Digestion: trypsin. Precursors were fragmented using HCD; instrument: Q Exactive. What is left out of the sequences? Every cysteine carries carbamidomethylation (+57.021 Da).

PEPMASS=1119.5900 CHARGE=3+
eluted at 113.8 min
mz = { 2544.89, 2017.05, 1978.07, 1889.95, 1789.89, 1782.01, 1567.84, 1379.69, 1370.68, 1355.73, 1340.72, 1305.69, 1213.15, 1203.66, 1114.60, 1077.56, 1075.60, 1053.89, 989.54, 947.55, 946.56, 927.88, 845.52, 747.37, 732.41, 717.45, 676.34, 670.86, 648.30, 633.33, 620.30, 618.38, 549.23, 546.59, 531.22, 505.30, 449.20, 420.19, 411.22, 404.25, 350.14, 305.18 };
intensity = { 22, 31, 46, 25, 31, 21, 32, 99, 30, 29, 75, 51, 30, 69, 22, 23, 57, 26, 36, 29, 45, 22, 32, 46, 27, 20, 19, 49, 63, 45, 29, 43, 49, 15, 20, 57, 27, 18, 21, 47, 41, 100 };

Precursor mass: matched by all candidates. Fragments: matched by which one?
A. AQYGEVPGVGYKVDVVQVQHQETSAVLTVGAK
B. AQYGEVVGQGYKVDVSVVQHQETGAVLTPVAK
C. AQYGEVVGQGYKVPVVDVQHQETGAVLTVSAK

Choice C (AQYGEVVGQGYKVPVVDVQHQETGAVLTVSAK).

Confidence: 0.99
Peak annotations:
305.18: y3
1379.69: b13
1340.72: y13
1203.66: y12
648.30: b6
1075.60: y11
505.30: y5
1305.69: y25(2+)
549.23: b5
670.86: y13(2+)
404.25: y4
747.37: b7
1978.07: y19
946.56: y10
618.38: y6
350.14: int YGE
989.54: y19(2+)
845.52: y9
1567.84: y15
1789.89: b17
2017.05: b19
1213.15: y23(2+)
449.20: int YGEV
1077.56: b20(2+)
411.22: int PVVD
717.45: y7
531.22: b5-H2O
420.19: b4